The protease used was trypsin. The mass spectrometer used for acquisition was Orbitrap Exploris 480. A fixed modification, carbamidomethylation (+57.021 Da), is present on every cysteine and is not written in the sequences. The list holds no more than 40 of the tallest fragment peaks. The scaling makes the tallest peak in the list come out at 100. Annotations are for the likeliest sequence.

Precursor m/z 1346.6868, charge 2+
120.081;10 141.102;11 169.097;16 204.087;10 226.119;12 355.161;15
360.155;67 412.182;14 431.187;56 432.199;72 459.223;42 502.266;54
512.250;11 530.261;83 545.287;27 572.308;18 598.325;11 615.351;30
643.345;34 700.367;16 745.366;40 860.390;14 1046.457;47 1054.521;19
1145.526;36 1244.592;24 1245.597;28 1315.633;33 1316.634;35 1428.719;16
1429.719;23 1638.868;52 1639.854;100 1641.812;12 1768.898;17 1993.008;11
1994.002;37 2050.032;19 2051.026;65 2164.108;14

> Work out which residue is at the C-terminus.
Arginine (R)

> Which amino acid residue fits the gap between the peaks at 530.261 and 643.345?
Gap 113.084: leucine or isoleucine (L/I), residue mass 113.084.

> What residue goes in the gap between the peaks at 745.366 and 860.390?
Delta = 115.024; match: aspartate (D) (residue mass 115.027).

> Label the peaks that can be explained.
432.199 = y3, 545.287 = y4, 745.366 = y6, 860.390 = y7, 1046.457 = y9, 1145.526 = y10, 1244.592 = y11, 1315.633 = y12, 1428.719 = y13, 1993.008 = y18, 2050.032 = y19, 169.097 = b2, 530.261 = b5, 643.345 = b6, 700.367 = b7, 1054.521 = b10, 512.250 = b5-H2O, 141.102 = a2, 502.266 = a5, 615.351 = a6, 226.119 = int PQ, 355.161 = int PQE, 360.155 = int PFD, 412.182 = int GPQE, 459.223 = int PFDV, 572.308 = int PFDVI, 120.081 = imm(F), 1245.597 = y11 13C, 1316.634 = y12 13C, 1429.719 = y13 13C

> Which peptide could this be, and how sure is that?
APFDVIGPQEPILAVVGEDAELPCR
ID confidence: almost certain, 99%
Could also be: none

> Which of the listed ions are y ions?
y3, y4, y6, y7, y9, y10, y11, y12, y13, y18 and y19.

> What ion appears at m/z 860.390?
The ion y7 accounts for m/z 860.390: the last 7 residues (DAELPCR), charge 1+.